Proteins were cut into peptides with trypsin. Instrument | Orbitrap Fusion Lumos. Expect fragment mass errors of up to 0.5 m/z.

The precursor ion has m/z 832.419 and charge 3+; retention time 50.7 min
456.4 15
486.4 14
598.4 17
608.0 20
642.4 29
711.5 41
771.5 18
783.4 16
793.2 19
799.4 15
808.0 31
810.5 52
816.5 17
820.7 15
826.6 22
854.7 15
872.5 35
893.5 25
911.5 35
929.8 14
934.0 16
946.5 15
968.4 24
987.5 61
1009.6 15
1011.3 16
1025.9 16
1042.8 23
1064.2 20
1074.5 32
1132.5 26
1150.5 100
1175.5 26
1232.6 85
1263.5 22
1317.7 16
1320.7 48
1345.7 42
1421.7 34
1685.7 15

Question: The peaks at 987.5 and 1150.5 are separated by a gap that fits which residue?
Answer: For a gap of 163.0, the match is tyrosine (Y), with residue mass 163.1.

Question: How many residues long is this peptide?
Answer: A total of 22 residues.

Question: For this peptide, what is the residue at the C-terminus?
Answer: The residue is lysine (K).

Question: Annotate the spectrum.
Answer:
  456.4 b8++
  486.4 y4+
  598.4 b5+
  608.0 b11-H2O++
  642.4 y6+
  711.5 y13++ or b6+
  771.5 y7+
  793.2 y14++
  810.5 b7+
  826.6 p-H2O+++
  872.5 y8+
  911.5 b8+
  987.5 y9+
  1074.5 b9+
  1132.5 y10-H2O+
  1150.5 y10+
  1175.5 b10+ or b21++
  1232.6 b11+
  1263.5 y11+
  1320.7 y12+
  1345.7 b12+
  1421.7 y13+
  1685.7 y15+

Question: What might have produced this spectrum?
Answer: SREPQLVTYTGIYDTEGVTHTK
Match probability: 0.98